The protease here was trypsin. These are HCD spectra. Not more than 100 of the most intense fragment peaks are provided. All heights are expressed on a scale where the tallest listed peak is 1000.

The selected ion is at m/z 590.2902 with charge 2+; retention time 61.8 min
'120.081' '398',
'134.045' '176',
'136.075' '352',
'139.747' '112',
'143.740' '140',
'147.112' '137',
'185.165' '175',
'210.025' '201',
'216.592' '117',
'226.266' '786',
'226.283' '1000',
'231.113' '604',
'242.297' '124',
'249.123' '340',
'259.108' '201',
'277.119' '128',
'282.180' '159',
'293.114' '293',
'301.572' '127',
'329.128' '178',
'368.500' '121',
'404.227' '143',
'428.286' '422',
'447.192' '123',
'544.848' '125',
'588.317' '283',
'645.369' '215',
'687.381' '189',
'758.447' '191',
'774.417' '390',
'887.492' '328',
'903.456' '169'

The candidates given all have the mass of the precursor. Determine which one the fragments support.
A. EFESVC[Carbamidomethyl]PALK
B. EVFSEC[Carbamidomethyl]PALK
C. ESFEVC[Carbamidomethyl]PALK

Choose A, EFESVC[Carbamidomethyl]PALK.

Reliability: very strong
Annotated peaks:
* 147.112 = y_1
* 428.286 = y_4
* 588.317 = y_5
* 687.381 = y_6
* 774.417 = y_7
* 903.456 = y_8
* 277.119 = b_2
* 259.108 = b_2-18
* 249.123 = a_2
* 282.180 = int. PAL
* 329.128 = int. C[Carbamidomethyl]PA
* 120.081 = immonium F